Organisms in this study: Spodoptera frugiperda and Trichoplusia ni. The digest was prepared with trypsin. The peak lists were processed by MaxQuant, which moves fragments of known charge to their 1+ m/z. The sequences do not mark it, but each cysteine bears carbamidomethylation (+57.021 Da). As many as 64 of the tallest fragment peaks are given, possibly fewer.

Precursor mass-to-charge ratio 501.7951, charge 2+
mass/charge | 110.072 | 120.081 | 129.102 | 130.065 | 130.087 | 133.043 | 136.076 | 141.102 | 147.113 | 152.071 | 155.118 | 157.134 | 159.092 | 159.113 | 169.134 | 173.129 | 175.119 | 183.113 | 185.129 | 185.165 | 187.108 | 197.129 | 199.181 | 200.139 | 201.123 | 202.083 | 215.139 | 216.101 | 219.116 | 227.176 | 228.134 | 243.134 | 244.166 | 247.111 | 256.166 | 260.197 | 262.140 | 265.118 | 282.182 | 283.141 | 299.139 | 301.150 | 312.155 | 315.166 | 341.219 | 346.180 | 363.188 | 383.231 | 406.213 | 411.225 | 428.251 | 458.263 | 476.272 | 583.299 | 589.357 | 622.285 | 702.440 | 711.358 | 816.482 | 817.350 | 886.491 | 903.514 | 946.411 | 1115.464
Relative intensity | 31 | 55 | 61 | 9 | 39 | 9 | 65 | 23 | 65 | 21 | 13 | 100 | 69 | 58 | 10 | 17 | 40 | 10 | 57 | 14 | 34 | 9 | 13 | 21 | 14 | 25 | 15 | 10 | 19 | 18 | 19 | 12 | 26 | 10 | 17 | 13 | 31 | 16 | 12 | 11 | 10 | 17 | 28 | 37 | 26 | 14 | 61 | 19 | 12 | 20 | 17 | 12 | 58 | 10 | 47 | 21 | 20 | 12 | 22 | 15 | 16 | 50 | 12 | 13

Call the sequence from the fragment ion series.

From precursor m/z 501.7951 and charge 2+, the neutral mass comes to 1001.576 Da.

y series from the C-terminal end, starting value H2O + H+ (19.018):
y1 147.113: +128.095 = K
y2 262.140: +115.027 = D
y3 363.188: +101.048 = T
y4 476.272: +113.084 = L/I
y5 589.357: +113.085 = L/I
y6 702.440: +113.083 = L/I
y7 816.482: +114.042 = N
y8 903.514: +87.032 = S
Delta mass, final y ion to intact peptide (MH+): 99.07 = V

Here is the b series, read from the N-terminus and starting from a proton (1.007):
b2 187.108: +186.101 = maybe S + V; order not shown
b3 301.150: +114.042 = N

VSNLLLTDK matches; calculated mass 1001.576 Da. The steps do not tell L from I, so the letters chosen there are not shown by the ladders.

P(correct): 0.99
Interpreted peaks: 129.10 [y1-H2O] | 130.09 [y1-NH3] | 147.11 [y1] | 159.11 [a2] | 187.11 [b2] | 262.14 [y2] | 283.14 [b3-H2O] | 301.15 [b3] | 315.17 [internal SNL] | 341.22 [internal NLL] | 363.19 [y3] | 428.25 [internal SNLL] | 458.26 [y4-H2O] | 476.27 [y4] | 589.36 [y5] | 702.44 [y6] | 816.48 [y7] | 886.49 [y8-NH3] | 903.51 [y8]